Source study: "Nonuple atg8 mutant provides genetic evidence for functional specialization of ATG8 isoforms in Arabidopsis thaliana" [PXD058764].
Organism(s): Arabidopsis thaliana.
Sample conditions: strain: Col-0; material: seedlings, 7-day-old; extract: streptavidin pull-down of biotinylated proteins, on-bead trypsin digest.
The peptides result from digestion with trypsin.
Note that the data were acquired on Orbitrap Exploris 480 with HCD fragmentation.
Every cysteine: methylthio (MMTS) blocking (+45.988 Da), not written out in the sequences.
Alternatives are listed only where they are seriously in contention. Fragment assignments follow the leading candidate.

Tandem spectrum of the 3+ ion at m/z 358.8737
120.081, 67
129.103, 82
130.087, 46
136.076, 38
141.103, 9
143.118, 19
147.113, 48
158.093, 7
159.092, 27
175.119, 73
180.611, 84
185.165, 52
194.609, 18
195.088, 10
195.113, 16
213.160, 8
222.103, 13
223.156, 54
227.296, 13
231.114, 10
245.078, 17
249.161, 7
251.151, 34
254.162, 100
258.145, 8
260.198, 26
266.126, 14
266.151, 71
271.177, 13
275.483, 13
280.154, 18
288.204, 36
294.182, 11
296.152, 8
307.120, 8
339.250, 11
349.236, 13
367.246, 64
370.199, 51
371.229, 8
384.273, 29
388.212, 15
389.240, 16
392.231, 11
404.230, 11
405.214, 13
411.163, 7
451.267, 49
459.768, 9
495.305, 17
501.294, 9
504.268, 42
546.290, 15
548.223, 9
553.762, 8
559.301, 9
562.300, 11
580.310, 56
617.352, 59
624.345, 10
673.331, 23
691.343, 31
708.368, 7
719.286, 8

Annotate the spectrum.
175.119  y1+
288.204  y2+
451.267  y3+
580.310  y4+
708.368  y5+
254.162  b2+
367.246  b3+
495.305  b4+
624.345  b5+
158.093  y1-NH3+
271.177  y2-NH3+
562.300  y4-H2O+
691.343  y5-NH3+
349.236  b3-H2O+
339.250  a3+
136.076  imm. Y

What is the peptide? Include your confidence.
{"RPLQEYIR": "very strong"}